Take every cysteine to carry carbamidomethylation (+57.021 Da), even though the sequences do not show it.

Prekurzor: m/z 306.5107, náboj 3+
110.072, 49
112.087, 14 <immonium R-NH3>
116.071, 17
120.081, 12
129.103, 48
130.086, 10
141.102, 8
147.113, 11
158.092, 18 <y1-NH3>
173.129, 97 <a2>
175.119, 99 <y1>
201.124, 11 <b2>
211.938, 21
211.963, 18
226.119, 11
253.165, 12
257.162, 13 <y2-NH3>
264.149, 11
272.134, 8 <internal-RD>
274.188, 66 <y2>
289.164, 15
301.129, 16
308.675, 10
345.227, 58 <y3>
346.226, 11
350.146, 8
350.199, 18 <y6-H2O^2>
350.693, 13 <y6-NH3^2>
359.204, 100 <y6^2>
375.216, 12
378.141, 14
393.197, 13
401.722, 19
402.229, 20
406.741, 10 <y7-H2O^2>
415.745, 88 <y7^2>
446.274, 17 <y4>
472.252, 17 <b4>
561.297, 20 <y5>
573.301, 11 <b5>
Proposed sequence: SLRDTAVR
Est. probability: 99%
Runners-up: n/a
Chemical formula: C37H68N14O13
Cleavages seen: 7 of 7
From protein: Gamma-tubulin complex component 3 (TUBGCP3, Q96CW5)
Neutral mass: 916.510 Da
Stretches of unproven order: none

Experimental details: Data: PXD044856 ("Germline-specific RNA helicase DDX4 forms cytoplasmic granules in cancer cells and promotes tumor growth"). Species sampled: Homo sapiens. Experimental condition: treatment: anti-DDX4 immunoprecipitation; extract: immunoprecipitate. Proteins were cut into peptides with trypsin. Mass spectrometer: LTQ Orbitrap Elite. Fragmentation method: HCD.